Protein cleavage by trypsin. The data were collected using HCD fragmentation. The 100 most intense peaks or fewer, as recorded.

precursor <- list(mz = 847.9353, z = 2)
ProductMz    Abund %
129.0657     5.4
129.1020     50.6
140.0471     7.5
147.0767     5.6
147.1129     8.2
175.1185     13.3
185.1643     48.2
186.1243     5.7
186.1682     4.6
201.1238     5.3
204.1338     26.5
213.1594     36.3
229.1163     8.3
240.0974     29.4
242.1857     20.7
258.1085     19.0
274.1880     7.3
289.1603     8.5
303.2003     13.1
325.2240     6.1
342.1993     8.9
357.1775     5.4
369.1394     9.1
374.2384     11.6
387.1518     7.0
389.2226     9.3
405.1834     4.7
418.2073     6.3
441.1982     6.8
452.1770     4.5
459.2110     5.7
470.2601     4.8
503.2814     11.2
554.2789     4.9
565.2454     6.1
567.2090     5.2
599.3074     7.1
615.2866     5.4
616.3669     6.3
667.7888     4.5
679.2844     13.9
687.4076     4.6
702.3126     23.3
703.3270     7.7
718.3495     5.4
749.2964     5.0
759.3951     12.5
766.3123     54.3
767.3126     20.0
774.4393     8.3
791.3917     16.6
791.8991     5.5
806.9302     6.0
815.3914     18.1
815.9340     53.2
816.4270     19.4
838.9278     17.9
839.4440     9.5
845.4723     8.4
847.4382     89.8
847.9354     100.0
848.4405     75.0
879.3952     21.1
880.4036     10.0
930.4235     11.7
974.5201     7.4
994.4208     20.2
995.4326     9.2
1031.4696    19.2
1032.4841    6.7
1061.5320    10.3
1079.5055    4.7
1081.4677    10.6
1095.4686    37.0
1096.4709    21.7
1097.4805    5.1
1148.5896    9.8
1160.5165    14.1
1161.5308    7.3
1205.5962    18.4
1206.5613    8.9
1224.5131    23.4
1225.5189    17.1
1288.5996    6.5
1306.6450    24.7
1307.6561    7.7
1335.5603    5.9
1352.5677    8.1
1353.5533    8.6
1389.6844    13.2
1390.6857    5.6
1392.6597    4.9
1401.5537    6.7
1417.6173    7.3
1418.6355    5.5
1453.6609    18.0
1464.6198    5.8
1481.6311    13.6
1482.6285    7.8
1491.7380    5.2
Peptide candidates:
- IKM(ox)TGSSEASAIEAVGK: 0.99
Molecular formula: C70H123N19O27S; Matched intensity: 41%; Backbone bonds with an ion: 16 of 16; Precursor neutral mass: 1693.856 Da; Order taken from the database: none
Interpreted peaks:
* 129.1020 = y1-H2O
* 147.1129 = y1
* 186.1243 = y2-H2O
* 204.1338 = y2
* 242.1857 = b2
* 303.2003 = y3
* 325.2240 = b3-CH4SO
* 357.1775 = int(EAVG)
* 374.2384 = y4
* 389.2226 = b3
* 503.2814 = y5
* 616.3669 = y6
* 687.4076 = y7
* 718.3495 = y15-H2O²⁺
* 759.3951 = y16-CH4SO²⁺
* 774.4393 = y8
* 791.3917 = y16²⁺
* 791.8991 = y16²⁺ 13C
* 815.9340 = parent-CH4SO²⁺
* 838.9278 = parent-H2O²⁺
* 845.4723 = y9
* 847.9354 = parent²⁺
* 848.4405 = parent²⁺ 13C
* 974.5201 = y10
* 1061.5320 = y11
* 1079.5055 = b11
* 1148.5896 = y12
* 1205.5962 = y13
* 1306.6450 = y14
* 1307.6561 = y14 13C
* 1389.6844 = y15-CH4SO
* 1390.6857 = y15-CH4SO 13C
* 1392.6597 = b14
* 1453.6609 = y15
* 1491.7380 = b15